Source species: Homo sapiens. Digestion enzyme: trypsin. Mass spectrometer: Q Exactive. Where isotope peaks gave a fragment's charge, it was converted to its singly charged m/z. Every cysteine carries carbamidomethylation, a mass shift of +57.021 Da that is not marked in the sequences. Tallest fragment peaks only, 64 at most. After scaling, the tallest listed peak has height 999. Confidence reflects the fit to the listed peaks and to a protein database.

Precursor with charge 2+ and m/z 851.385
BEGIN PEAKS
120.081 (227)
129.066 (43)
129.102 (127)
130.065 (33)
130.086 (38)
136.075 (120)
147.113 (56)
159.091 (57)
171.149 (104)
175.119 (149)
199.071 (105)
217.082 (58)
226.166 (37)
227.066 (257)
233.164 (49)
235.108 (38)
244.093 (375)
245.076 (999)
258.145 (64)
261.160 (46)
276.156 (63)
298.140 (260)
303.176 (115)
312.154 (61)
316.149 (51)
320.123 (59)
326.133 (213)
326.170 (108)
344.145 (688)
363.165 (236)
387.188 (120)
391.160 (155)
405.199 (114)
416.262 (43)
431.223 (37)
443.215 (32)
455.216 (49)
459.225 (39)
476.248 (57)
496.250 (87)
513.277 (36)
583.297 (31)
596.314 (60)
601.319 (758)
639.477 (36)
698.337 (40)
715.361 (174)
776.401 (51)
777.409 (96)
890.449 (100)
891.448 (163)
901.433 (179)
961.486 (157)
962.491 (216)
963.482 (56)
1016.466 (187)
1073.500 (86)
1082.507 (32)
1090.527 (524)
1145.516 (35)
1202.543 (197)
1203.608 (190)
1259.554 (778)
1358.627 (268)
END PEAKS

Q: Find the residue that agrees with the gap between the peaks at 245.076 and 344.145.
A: Subtraction gives 99.069, which matches the residue mass of valine (V) (99.068).

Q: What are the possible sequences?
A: EDVVGGEDWNPVEEK (confidence 99%)

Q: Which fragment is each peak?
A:
* 129.102 = y1-H2O
* 130.086 = y1-NH3
* 147.113 = y1
* 159.091 = imm W
* 217.082 = a2
* 227.066 = b2-H2O
* 244.093 = internal GGE
* 245.076 = b2
* 258.145 = y2-H2O
* 276.156 = y2
* 316.149 = a3
* 326.133 = b3-H2O
* 326.170 = internal PVE
* 344.145 = b3
* 387.188 = y3-H2O
* 405.199 = y3
* 443.215 = b4
* 455.216 = internal PVEE
* 601.319 = y5
* 698.337 = y6-NH3
* 715.361 = y6
* 901.433 = y7
* 1016.466 = y8
* 1145.516 = y9
* 1202.543 = y10
* 1259.554 = y11
* 1358.627 = y12

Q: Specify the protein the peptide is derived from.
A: Secretogranin-2 (SCG2, P13521), residues 242 to 256.

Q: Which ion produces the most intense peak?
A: The peak at m/z 245.076 is the ion b2, which here means the first 2 residues (ED), charge 1+.

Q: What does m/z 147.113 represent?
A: mz=147.113; ion=y1; description=the last residue (K), charge 1+